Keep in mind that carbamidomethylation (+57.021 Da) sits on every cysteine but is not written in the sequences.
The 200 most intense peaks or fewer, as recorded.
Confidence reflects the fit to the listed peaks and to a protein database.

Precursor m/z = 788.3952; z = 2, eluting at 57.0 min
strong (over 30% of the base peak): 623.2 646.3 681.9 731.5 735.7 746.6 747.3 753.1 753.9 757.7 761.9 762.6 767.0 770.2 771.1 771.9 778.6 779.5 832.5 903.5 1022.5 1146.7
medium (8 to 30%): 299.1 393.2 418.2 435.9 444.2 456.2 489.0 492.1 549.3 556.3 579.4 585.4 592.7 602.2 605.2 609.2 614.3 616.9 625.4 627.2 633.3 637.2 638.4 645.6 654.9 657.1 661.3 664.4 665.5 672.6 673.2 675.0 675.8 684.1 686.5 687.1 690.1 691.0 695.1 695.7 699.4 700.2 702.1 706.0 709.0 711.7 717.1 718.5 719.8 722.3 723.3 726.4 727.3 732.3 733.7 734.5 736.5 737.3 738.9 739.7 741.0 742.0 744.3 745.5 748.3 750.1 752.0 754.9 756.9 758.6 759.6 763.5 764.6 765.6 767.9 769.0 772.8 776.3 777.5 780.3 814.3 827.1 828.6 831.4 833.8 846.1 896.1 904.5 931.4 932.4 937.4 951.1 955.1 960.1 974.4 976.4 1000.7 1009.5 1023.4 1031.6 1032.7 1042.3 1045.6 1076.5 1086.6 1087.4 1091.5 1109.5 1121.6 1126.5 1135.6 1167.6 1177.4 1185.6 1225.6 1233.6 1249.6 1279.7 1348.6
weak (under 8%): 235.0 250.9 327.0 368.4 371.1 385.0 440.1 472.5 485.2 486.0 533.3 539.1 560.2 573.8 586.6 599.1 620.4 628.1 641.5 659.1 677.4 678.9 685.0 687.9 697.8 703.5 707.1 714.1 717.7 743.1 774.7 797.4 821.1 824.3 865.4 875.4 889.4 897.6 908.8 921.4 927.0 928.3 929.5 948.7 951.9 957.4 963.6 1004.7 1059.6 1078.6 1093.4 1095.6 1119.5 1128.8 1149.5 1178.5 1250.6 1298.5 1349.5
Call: LNDSN[+0.9840]GAASVLDSAIK - 0.95
Modifications: deamidation on N5 | Precursor mass error: -1.9 ppm | Cleavages seen: 11 of 15 | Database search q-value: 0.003 | Order not fixed by the main ion series: L1-N2, S13-K16
Peak labels: y4 = 418.2, y5 = 533.3, b6 = 602.2, y6 = 646.3, b7 = 673.2, b8 = 744.3, p-18^2 = 779.5, b9 = 831.4, y8 = 832.5, y9 = 903.5, y9 13C = 904.5, y10-17 = 957.4, y10 = 974.4, y11 = 1031.6, y11 13C = 1032.7, y12 = 1146.7, y13 = 1233.6, b14-18 = 1298.5, y14 = 1348.6, y14 13C = 1349.5

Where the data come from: Digestion: trypsin. The spectra were recorded with CID fragmentation. The fragment scans are low resolution (about ±0.5 m/z).